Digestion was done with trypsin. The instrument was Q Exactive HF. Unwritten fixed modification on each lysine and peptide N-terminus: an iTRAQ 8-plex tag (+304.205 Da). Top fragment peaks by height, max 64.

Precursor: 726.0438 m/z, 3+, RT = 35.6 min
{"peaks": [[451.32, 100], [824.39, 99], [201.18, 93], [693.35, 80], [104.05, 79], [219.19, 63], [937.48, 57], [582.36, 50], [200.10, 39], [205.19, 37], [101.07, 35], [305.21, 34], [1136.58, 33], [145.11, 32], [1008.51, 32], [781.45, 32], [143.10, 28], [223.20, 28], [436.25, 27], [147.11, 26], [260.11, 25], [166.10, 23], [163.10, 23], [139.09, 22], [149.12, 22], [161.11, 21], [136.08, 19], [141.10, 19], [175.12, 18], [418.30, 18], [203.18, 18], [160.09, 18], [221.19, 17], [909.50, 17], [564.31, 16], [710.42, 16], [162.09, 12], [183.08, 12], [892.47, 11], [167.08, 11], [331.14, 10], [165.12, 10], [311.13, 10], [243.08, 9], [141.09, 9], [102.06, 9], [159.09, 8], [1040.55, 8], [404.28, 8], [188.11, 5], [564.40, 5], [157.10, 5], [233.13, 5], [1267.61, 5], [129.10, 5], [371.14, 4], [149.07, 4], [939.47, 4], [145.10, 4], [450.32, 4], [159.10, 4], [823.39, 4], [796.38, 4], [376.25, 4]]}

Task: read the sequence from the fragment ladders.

The precursor appears at m/z 726.0438 with charge 3+; its neutral mass is 2175.110 Da.

Reading from the C-terminal end, the y series starts at water plus a proton (19.018):
y1 451.32: +432.30 = K(+304.21)
y2 582.36: +131.04 = M
y3 710.42: +128.06 = Q
y4 781.45: +71.03 = A
y5 909.50: +128.05 = Q
y6 1040.55: +131.05 = M
MH+ exceeds the last y ion by 1135.57, corresponding to a gap, left open

b ladder (N-terminus first), start = proton (1.007):
b1 436.25: +435.24 = M with the terminal +304.21
b2 564.31: +128.06 = Q
b3 693.35: +129.04 = E
b4 824.39: +131.04 = M
b5 937.48: +113.09 = L/I
b6 1008.51: +71.03 = A
b7 1136.58: +128.07 = Q
b8 1267.61: +131.03 = M

Peptide matched to the spectrum: MQEMIAQMQAQMK, computed mass 2175.113 Da. The ladders do not distinguish L from I.

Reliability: 99%
Marked peaks: 101.07: imm. Q, 102.06: imm. E, 104.05: imm. M, 200.10: internal AQ, 260.11: internal QM, 305.21: intact tag, 331.14: internal AQM, 436.25: b1, 451.32: y1, 564.31: b2, 582.36: y2, 693.35: b3, 710.42: y3, 781.45: y4, 824.39: b4, 892.47: y5-NH3, 909.50: y5, 937.48: b5, 1008.51: b6, 1040.55: y6, 1136.58: b7, 1267.61: b8